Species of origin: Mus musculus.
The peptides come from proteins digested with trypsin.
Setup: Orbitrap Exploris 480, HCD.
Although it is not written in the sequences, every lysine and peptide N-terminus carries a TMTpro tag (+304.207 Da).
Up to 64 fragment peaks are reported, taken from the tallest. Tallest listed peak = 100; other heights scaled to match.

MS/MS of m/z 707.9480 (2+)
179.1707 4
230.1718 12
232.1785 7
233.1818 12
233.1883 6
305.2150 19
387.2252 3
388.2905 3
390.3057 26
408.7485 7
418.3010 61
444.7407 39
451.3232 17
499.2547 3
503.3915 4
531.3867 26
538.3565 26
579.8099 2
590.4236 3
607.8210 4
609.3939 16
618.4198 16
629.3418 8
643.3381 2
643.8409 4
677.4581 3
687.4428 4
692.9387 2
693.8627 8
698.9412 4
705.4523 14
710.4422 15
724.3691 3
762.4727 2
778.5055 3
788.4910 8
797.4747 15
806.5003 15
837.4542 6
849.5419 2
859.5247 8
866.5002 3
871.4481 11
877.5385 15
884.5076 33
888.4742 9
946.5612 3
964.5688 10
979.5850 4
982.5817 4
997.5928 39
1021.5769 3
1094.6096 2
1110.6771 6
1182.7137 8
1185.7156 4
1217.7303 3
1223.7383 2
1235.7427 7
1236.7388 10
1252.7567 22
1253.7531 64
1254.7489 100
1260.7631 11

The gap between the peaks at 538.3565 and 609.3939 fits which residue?
gap=71.0374; residue=alanine (A); residue mass=71.0371

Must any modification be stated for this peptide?
None.

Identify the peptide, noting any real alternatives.
ILSSTASK
How sure: high

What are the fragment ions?
451.3232 → y1
538.3565 → y2
609.3939 → y3
710.4422 → y4
797.4747 → y5
884.5076 → y6
997.5928 → y7
418.3010 → b1
531.3867 → b2
618.4198 → b3
705.4523 → b4
806.5003 → b5
877.5385 → b6
964.5688 → b7
866.5002 → y6-H2O
979.5850 → y7-H2O
687.4428 → b4-H2O
788.4910 → b5-H2O
859.5247 → b6-H2O
946.5612 → b7-H2O
390.3057 → a1
503.3915 → a2
590.4236 → a3
677.4581 → a4
778.5055 → a5
849.5419 → a6
698.9412 → precursor-H2O^2
305.2150 → intact tag

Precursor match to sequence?
m/z (calc) = 707.9417; error = +8.9 ppm.

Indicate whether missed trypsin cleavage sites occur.
Count: 0.

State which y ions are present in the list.
y1, y2, y3, y4, y5, y6 and y7.